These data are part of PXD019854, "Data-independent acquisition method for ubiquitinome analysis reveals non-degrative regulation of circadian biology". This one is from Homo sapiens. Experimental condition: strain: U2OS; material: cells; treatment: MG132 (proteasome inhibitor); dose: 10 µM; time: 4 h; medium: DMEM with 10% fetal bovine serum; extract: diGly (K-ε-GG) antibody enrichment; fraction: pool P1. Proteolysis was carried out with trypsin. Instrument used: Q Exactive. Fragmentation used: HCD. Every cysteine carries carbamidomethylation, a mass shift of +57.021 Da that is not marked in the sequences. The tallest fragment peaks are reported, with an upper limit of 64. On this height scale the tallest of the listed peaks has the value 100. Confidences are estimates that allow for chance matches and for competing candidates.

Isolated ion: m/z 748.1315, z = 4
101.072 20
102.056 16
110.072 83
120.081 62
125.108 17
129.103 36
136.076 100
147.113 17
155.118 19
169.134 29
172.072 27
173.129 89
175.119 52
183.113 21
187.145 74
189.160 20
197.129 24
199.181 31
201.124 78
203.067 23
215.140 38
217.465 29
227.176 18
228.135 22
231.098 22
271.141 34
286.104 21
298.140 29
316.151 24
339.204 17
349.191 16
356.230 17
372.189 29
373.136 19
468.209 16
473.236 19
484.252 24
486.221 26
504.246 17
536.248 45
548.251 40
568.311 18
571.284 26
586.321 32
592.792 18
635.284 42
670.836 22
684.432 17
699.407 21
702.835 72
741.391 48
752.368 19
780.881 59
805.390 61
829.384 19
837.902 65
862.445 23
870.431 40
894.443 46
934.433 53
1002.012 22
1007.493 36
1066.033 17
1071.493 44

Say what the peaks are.
y1 +R at 175.119 | y4 +PM(ox)E at 548.251 | y5 +S at 635.284 | y7 +GL at 805.390 | y8 +E at 934.433 | y9 +H at 1071.493 | y9^2 at 536.248 | y10^2 +L at 592.792 | y12^2 +GY at 702.835 | y13^2 +V at 752.368 | y14^2 +G at 780.881 | y15^2 +N at 837.902 | y16^2 +L at 894.443 | y19^2 +ETL at 1066.033 | b2 +LS at 201.124 | b3 +D at 316.151 | y4-CH4SO at 484.252 | y5-CH4SO at 571.284 | y7-CH4SO at 741.391 | y8-CH4SO at 870.431 | y9-CH4SO at 1007.493 | y9-CH4SO^2 at 504.246 | y12-CH4SO^2 at 670.836 | y15-NH3^2 at 829.384 | y16-CH4SO^2 at 862.445 | b2-H2O at 183.113 | b3-H2O at 298.140 | b5-H2O at 486.221 | a2 at 173.129 | int. NG at 172.072 | int. TL-CO at 187.145 | int. TL-H2O at 197.129 | int. LL-CO at 199.181 | int. SD at 203.067 | int. TL at 215.140 | int. LL at 227.176 | int. LN at 228.135 | int. ET at 231.098 | int. NGV at 271.141 | int. LK(gg) at 356.230 | int. K(gg)E at 372.189 | int. K(gg)ET at 473.236 | int. TLK(gg)E at 586.321 | E immonium at 102.056 | H immonium at 110.072 | Y immonium at 136.076

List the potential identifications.
LSDSTLK(gg)ETLLNGVGYLHEGLSPM(ox)ER [99%]

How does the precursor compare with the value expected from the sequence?
m/z (calc) = 748.1288; error = +3.6 ppm.